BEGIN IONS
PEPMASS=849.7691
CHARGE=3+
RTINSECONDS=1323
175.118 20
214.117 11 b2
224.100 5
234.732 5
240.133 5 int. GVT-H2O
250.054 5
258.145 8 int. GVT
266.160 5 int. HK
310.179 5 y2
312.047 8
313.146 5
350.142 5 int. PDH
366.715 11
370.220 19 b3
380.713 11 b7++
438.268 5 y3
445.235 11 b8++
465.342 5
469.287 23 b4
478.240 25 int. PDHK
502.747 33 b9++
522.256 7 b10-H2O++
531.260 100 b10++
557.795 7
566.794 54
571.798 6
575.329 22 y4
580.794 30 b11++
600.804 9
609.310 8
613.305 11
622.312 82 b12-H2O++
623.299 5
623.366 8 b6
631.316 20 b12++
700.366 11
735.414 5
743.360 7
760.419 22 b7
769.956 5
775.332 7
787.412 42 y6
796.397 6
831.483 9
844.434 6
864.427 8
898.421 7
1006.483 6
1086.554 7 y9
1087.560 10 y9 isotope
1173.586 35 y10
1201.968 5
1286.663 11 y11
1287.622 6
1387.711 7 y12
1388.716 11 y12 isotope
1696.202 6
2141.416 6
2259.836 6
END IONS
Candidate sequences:
#1 (carb)-AVRVPGHEDGVTISGLEPDHKYK (high)
Intensity explained: 68%
Taxon: Homo sapiens
Residues the ladder does not order: A1-V2, P5-G6, G15-E17, P18-D19, Y22-K23

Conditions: This one is from Homo sapiens. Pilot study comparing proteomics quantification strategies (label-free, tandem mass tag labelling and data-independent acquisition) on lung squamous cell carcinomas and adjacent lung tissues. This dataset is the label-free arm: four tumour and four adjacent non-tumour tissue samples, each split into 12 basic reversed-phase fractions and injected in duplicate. Experimental condition: material: lung tissue; clinical group: adjacent non-tumor lung; method: label-free LC-MS/MS, Q Exactive, basic reversed-phase fractionation; fraction: bRPLC fraction 05. The protease here was trypsin. Dissociation method: HCD.